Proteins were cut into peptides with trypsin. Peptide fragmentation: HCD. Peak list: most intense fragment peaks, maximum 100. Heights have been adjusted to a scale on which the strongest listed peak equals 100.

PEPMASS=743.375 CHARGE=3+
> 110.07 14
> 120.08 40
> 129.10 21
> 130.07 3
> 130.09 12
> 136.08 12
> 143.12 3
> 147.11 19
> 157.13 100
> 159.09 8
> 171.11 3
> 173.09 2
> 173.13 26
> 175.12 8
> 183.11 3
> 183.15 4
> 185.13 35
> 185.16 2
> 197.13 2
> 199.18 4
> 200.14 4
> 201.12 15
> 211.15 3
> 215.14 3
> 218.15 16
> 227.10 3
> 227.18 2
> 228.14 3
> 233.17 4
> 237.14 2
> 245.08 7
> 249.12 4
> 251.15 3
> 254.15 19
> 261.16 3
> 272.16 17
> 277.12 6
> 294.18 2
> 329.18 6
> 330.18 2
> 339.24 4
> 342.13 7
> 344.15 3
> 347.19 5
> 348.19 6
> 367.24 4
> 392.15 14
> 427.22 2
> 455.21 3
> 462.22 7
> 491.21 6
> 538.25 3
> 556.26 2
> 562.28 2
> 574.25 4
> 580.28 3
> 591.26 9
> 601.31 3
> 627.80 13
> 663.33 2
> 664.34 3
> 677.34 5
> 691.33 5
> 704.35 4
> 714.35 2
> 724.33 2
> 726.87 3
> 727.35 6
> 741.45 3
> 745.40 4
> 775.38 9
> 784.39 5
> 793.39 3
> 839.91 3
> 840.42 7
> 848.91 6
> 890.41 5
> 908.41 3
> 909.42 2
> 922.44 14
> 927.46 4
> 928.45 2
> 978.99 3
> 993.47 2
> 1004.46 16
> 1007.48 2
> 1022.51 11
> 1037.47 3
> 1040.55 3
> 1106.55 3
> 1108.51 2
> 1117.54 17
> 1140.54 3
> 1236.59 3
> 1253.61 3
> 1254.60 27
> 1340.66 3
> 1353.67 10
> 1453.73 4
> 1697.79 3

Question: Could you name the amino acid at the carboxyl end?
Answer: Lysine [K].

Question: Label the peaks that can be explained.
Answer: y1 +K (147.11) | y2 +A (218.15) | y3 +E (347.19) | y4 +D (462.22) | y5 +E (591.26) | y6 +I (704.35) | y7 +A (775.38) | y8 +D (890.41) | y9 +N (1004.46) | y10 +L (1117.54) | y11 +H (1254.60) | y11++ (627.80) | y12 +V (1353.67) | y12++ (677.34) | y13++ +V (726.87) | y14++ +D (784.39) | y15++ +E (848.91) | y16++ +F (922.44) | y17++ +L (978.99) | y18++ +S (1022.51) | b2 +AI (185.13) | b3 +S (272.16) | b13 (1453.73) | y1-H2O (129.10) | y1-NH3 (130.09) | y2-H2O (200.14) | y2-NH3 (201.12) | y3-H2O (329.18) | y11-H2O (1236.59) | y15-H2O++ (839.91) | b3-H2O (254.15) | b4-H2O (367.24) | a2 (157.13) | internal LN (228.14) | internal LF-CO (233.17) | internal VH (237.14) | internal ED (245.08) | internal FE-CO (249.12) | internal HL (251.15) | internal LF (261.16) | internal FE (277.12) | internal SLF-H2O (330.18) | internal EDV (344.15) | internal SLF (348.19) | internal FED (392.15) | internal FEDV (491.21) | imm H (110.07) | imm F (120.08)

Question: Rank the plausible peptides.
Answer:
- AISLFEDVVHLNDAIEDEAK: near certain, 99%